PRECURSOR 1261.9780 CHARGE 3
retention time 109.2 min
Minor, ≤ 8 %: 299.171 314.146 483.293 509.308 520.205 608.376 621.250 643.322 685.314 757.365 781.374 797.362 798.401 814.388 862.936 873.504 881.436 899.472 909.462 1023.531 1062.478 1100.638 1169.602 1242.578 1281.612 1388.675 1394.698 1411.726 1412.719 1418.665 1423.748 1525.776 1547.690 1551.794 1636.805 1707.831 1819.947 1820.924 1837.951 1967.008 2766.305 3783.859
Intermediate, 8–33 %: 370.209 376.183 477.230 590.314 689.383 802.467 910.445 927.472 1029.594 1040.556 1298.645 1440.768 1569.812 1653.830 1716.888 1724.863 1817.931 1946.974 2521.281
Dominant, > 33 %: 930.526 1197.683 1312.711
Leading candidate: ALNALC(cam)NGLIEELNQALETFEQDPAVGAIVLTGGDK (prob. 0.99)
PTMs: carbamidomethylation on C6
Monoisotopic mass: 3782.9037 Da
Cleavages seen: 30 of 35
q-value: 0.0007
Order not fixed by the main ion series: A1-N3, G33-K36
Assignments: b3 = 299.171 | NQA internal = 314.146 | b4 = 370.209 | y4 = 376.183 | y5 = 477.230 | b5 = 483.293 | PAVGAI internal = 509.308 | FEQD internal = 520.205 | y6 = 590.314 | b6 = 643.322 | y7 = 689.383 | b7 = 757.365 | b8-NH3 = 797.362 | y8 = 802.467 | b8 = 814.388 | y9 = 873.504 | a9 = 899.472 | y18++ = 909.462 | b9-NH3 = 910.445 | b9 = 927.472 | y10 = 930.526 | b10-NH3 = 1023.531 | y11 = 1029.594 | b10 = 1040.556 | y12 = 1100.638 | b11 = 1169.602 | y13 = 1197.683 | b12-NH3 = 1281.612 | b12 = 1298.645 | y14 = 1312.711 | b13-NH3 = 1394.698 | b13 = 1411.726 | b13 iso1 = 1412.719 | y15-NH3 = 1423.748 | y15 = 1440.768 | b14 = 1525.776 | y16-H2O = 1551.794 | y16 = 1569.812 | b15-NH3 = 1636.805 | b15 = 1653.830 | y17 = 1716.888 | b16 = 1724.863 | y18 = 1817.931 | b17-H2O = 1819.947 | b17-NH3 = 1820.924 | b17 = 1837.951 | y19 = 1946.974

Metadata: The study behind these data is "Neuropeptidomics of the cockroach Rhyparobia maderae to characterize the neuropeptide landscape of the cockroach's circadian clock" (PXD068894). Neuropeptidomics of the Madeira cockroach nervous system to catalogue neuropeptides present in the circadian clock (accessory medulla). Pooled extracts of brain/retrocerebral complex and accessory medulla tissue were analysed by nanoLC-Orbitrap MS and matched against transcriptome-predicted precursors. Pooled tissues extracted in 50% methanol/1% formic acid, sonicated, centrifuged, methanol removed, desalted on C18 StageTips; EASY nanoLC 1000 coupled to Q Exactive Plus, data-dependent MS/MS, PEAKS identification. The peptides result from digestion with trypsin. The instrument was Q Exactive Plus.